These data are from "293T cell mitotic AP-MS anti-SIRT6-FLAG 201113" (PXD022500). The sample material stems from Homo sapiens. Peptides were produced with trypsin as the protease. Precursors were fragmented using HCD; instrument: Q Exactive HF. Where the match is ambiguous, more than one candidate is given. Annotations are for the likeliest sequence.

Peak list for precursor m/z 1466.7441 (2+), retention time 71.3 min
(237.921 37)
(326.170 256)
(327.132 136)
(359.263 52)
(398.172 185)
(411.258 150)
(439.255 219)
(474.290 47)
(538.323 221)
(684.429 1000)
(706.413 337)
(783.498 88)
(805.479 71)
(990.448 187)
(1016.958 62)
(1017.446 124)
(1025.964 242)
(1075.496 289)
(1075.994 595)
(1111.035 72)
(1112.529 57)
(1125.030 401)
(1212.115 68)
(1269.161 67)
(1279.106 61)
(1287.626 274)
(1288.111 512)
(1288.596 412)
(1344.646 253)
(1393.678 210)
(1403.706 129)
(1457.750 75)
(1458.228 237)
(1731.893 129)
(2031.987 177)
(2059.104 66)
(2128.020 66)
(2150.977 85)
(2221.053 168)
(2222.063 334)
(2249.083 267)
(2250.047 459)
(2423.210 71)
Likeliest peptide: none found
Measured neutral mass: 2931.474 Da